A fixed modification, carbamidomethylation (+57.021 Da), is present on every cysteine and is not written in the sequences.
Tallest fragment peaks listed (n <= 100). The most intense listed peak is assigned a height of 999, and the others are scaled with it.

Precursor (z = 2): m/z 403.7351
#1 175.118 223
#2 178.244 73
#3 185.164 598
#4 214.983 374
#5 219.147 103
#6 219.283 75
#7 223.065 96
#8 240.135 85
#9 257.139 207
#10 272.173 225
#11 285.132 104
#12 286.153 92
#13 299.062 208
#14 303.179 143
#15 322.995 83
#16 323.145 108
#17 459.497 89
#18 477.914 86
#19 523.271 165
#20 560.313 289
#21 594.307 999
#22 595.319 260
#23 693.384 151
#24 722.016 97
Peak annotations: 175.118 (y1), 272.173 (y2), 594.307 (y5), 693.384 (y6), 185.164 (a2), 323.145 (int(GQH))
Best candidate: LVGQHPR (confident)
PTMs: none | Share of listed intensity explained: 47% | Cleavages seen: 4 of 6 | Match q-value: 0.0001 | Source protein: Phosphoribosylformylglycinamidine cyclo-ligase (purM, A0A2I7W4N3) | Position in protein: 357-363 | Protein's organism: Mycobacterium tuberculosis | Precursor neutral mass: 805.456 Da

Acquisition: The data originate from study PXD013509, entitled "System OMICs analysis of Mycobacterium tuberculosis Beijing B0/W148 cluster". Derived from Mycobacterium tuberculosis. For digestion, trypsin was used. Spectra from Q Exactive.